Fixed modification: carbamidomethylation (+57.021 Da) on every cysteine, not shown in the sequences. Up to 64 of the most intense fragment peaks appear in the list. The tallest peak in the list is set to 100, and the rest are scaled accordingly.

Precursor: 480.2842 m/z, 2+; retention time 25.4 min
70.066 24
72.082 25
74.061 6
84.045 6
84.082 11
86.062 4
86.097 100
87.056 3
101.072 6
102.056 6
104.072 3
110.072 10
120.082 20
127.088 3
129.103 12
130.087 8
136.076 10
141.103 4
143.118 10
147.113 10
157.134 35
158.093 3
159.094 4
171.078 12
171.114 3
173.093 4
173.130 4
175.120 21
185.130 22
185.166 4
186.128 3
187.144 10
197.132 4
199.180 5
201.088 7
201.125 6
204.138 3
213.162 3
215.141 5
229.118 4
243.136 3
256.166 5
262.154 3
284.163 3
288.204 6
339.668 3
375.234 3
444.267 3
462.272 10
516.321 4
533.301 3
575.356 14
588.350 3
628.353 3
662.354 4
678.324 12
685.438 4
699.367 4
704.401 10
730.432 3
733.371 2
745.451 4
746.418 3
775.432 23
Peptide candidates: {"ALAQ(+0.98)LSLSR": "99%"}
Modifications: deamidation on Q4 | Elemental formula: C41H74N12O14 | Calculated monoisotopic mass: 958.5447 Da | Bond coverage: 7 of 8 | Protein match: Nicotinate phosphoribosyltransferase (NAPRT, Q6XQN6) | Residues: 495-503 | Species: Homo sapiens | Precursor neutral mass: 958.554 Da | Stretches of unproven order: A1-L2
Annotated peaks: immonium L/I 86.097; a2 157.134; y1-NH3 158.093; int(AQ(+0.98)-CO) 173.093; int(LS-CO) 173.130; y1 175.120; b2 185.130; int(AQ(+0.98)) 201.088; int(LS) 201.125; int(Q(+0.98)L-CO) 215.141; int(Q(+0.98)L) 243.136; b3 256.166; y2 262.154; y3 375.234; y4-H2O 444.267; y4 462.272; y5 575.356; y6 704.401; y7 775.432

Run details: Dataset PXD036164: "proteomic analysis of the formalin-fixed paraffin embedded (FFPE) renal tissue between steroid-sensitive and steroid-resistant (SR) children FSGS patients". Sample: Homo sapiens. Recorded for this sample: material: kidney biopsy, formalin-fixed paraffin-embedded; clinical group: focal segmental glomerulosclerosis (children). Cleaved with trypsin. MS/MS on Q Exactive HF, fragmentation by HCD.